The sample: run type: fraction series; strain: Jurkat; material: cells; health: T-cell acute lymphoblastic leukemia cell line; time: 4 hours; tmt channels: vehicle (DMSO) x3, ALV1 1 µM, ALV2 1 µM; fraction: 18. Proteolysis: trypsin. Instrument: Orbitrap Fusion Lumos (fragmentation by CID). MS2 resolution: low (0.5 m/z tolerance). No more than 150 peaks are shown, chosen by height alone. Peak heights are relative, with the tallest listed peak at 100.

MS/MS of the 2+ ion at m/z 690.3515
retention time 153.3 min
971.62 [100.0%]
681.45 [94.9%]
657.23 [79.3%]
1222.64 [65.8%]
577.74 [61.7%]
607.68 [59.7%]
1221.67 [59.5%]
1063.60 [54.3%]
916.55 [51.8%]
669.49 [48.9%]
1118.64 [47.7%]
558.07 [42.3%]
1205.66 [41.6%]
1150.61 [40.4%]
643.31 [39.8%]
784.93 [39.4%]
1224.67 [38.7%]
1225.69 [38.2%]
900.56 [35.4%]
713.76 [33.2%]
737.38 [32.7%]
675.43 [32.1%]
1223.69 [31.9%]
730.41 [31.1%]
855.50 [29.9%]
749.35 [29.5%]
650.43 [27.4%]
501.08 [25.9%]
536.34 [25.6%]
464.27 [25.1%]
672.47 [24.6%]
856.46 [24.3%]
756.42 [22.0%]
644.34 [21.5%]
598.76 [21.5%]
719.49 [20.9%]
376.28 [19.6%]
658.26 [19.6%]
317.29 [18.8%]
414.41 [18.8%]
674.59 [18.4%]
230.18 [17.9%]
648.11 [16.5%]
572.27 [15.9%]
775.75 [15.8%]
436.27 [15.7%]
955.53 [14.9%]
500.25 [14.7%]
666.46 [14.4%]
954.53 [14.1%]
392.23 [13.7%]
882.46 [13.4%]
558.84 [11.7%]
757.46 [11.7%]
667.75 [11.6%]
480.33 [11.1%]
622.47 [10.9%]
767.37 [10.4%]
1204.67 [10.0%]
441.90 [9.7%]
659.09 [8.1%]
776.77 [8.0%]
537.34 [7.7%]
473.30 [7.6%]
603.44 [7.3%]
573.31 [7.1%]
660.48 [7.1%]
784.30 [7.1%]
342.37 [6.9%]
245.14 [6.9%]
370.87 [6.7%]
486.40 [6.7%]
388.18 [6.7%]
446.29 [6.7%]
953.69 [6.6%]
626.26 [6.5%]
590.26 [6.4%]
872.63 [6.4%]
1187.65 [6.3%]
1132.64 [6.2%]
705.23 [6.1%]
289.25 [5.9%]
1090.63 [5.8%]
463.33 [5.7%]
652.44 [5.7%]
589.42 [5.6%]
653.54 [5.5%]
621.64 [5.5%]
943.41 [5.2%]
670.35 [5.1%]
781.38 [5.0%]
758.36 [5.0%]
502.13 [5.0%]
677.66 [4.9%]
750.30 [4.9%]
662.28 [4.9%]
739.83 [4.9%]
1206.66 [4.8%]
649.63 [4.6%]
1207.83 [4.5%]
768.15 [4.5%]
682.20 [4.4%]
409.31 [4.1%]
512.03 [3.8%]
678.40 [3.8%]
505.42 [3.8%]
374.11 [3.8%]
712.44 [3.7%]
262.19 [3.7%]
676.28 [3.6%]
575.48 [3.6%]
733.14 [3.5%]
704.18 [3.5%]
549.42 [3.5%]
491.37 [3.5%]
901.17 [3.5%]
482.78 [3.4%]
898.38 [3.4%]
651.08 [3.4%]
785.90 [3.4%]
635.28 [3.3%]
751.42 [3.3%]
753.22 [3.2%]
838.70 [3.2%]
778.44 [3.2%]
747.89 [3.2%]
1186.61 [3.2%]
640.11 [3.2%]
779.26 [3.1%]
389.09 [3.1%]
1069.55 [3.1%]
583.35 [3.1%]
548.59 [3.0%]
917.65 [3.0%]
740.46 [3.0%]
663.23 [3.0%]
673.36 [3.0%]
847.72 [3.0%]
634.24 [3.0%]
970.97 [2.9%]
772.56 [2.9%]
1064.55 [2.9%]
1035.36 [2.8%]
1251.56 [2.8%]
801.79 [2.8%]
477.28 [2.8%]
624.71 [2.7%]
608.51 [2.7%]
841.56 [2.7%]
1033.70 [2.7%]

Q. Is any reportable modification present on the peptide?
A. Yes. The peptide carries the following: a TMT 6/10/11-plex tag on the N-terminus.

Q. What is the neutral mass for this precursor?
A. Neutral mass: 1378.688 Da; formula: (m/z − 1.00728) × 2.

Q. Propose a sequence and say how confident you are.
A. (+229.16)-SFWSYAFSR, probability 99%

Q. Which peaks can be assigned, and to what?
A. 262.19 = y2; 409.31 = y3; 480.33 = y4; 643.31 = y5; 730.41 = y6; 916.55 = y7; 1063.60 = y8; 317.29 = b1; 464.27 = b2; 650.43 = b3; 737.38 = b4; 900.56 = b5; 971.62 = b6; 1118.64 = b7; 1205.66 = b8; 392.23 = y3-NH3; 463.33 = y4-NH3; 712.44 = y6-H2O; 446.29 = b2-H2O; 719.49 = b4-H2O; 882.46 = b5-H2O; 1187.65 = b8-H2O; 289.25 = a1; 436.27 = a2; 622.47 = a3; 681.45 = precursor-H2O^2; 644.34 = y5 13C; 917.65 = y7 13C; 1064.55 = y8 13C; 1206.66 = b8 13C

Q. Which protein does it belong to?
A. Equilibrative nucleobase transporter 1 (SLC43A3, Q8NBI5), residues 269 to 277.

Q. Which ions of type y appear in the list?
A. y2, y3, y4, y5, y6, y7 and y8.

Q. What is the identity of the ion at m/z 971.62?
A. The signal at m/z 971.62 is annotated b6: the first 6 residues (SFWSYA), charge 1+.